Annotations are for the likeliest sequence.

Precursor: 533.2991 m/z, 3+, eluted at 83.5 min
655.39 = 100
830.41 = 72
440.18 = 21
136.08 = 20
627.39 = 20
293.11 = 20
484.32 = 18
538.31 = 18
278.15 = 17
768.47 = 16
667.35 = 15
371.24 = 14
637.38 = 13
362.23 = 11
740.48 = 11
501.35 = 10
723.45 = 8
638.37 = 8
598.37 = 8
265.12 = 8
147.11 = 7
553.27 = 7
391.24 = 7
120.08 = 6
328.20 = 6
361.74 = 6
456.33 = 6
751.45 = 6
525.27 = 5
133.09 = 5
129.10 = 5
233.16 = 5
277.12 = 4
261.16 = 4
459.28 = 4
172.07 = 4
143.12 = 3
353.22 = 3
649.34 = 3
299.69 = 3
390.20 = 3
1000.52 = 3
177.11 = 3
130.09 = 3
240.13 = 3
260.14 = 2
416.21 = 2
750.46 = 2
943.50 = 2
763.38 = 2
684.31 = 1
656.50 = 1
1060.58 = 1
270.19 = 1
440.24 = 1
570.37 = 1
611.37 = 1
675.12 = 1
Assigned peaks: y1+ +K 147.11 | y2+ +M 278.15 | y3+ +I 391.24 | y4+ +F 538.31 | y5+ +E 667.35 | y6+ +Y 830.41 | y7+ +I 943.50 | y8+ +G 1000.52 | b2+ +RL 270.19 | b3+ +T 371.24 | b4+ +L 484.32 | b5+ +N 598.37 | b5++ 299.69 | b6+ +G 655.39 | b6++ 328.20 | b7+ +I 768.47 | b9+ +YE 1060.58 | y1-H2O+ 129.10 | y1-NH3+ 130.09 | y2-H2O+ 260.14 | y5-H2O+ 649.34 | b6-H2O+ 637.38 | b7-H2O+ 750.46 | b7-NH3+ 751.45 | a4+ 456.33 | a5+ 570.37 | a6+ 627.39 | a7+ 740.48 | internal-NG 172.07 | internal-FI-CO 233.16 | internal-FI 261.16 | internal-YE-CO 265.12 | internal-EF 277.12 | internal-YE 293.11 | internal-EFI 390.20 | internal-YEF 440.18 | internal-IYEF 553.27 | immonium F 120.08 | immonium Y 136.08
Shortlist:
#1 RLTLNGIYEFIMK (prob. 0.99)
Modified residues: none; Bond coverage: 11 of 12; Observed mass: 1596.875 Da

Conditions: Biological source: Homo sapiens. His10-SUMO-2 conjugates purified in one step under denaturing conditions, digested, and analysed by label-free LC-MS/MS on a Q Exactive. Recorded for this sample: strain: U2OS; treatment: hydroxyurea; time: 24 h; extract: His10-SUMO-2 conjugate purification (denaturing). The proteins had been digested by trypsin. Method used for fragmentation: HCD.